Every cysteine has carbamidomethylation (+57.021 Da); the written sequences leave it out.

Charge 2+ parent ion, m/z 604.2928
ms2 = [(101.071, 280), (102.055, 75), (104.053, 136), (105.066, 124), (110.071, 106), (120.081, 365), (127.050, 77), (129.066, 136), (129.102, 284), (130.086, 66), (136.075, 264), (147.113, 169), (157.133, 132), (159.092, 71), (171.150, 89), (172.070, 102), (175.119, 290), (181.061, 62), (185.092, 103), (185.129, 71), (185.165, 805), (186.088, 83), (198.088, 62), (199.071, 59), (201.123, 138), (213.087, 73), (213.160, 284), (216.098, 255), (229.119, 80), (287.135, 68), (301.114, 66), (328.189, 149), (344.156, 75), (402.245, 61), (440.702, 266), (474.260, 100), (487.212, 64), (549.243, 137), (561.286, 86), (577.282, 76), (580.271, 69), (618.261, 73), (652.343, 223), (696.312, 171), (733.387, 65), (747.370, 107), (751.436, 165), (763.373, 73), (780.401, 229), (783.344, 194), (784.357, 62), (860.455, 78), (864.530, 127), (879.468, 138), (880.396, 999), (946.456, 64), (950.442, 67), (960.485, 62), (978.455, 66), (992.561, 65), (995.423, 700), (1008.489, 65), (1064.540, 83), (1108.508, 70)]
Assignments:
y1 +R 175.119
y4 +MQD 549.243
y5 +F 696.312
y6 +S 783.344
y7 +P 880.396
y7^2+ 440.702
y8 +D 995.423
y9 +I 1108.508
b2 +VI 213.160
b3 +D 328.189
a2 185.165
int PS 185.092
int ID-28 201.123
int DP 213.087
int ID 229.119
imm Q 101.071
imm M 104.053
imm F 120.081
Top hit: VIDPSFMQDR
How sure: 0.99
Chemical formula: C52H82N14O17S
Theoretical neutral mass: 1206.5703 Da
Bonds covered: 7 of 9
Observed mass: 1206.571 Da
Residues the ladder does not order: M7-D9

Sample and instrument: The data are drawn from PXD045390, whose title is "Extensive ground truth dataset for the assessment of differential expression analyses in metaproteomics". Protein cleavage by trypsin. Fragmentation: HCD; instrument: Orbitrap Exploris 480.